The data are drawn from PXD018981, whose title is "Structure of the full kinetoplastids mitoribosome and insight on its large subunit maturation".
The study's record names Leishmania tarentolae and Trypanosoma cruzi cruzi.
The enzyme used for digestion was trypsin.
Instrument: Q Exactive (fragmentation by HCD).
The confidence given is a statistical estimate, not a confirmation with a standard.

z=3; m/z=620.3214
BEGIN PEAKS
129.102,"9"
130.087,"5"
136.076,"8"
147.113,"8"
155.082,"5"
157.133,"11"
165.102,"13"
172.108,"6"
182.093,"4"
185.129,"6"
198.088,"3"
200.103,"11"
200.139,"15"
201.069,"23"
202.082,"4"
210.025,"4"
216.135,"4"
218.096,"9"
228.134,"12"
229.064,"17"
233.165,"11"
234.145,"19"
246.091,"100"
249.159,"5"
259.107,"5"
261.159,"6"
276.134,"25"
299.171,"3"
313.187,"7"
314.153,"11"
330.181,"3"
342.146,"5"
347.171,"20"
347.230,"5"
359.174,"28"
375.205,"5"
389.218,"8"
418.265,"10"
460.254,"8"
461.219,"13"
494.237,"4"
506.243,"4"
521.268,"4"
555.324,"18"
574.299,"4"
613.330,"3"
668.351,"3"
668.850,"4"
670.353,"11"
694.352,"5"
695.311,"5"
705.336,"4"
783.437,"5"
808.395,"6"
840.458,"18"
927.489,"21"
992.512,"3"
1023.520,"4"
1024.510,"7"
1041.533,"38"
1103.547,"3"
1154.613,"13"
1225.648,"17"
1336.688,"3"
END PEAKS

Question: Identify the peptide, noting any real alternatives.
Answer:
1) MNLFQAINSGLDHALSK (0.99)

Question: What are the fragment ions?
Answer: b2 246.091, y10 1041.533, b3 359.174, internal FQ 276.134, y9 927.489, internal FQA 347.171, y2 234.145, y5 555.324, y8 840.458, y12 1225.648, b2-17 229.064, internal NL-28 200.139, y11 1154.613, internal NL 228.134, internal LF-28 233.165, y6 670.353, internal AI-28 157.133, internal QA 200.103, y4 418.265, y1-18 129.102, a2 218.096, internal LFQA 460.254, internal LFQ 389.218, y1 147.113, y10-17 1024.510, internal QAI 313.187, internal QA-28 172.108, internal AI 185.129, internal LF 261.159, b3-17 342.146, internal NLF 375.205, y3 347.230, y1-17 130.087, y7 783.437, y10^2+ 521.268, b6 705.336, y13-17^2+ 668.850, b4 506.243, y10-18 1023.520, internal NS 202.082, y2-18 216.135, internal AIN 299.171, y13-17 1336.688, y13-18^2+ 668.351, y12^2+ 613.330

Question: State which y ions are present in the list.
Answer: y1, y2, y3, y4, y5, y6, y7, y8, y9, y10, y11 and y12.

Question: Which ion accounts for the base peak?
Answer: At m/z 246.091: b2, corresponding to the first 2 residues (MN), charge 1+.

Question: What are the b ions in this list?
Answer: b2, b3, b4 and b6.

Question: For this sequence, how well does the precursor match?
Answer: The mass error is +0.9 ppm, as the calculated m/z is 620.3208.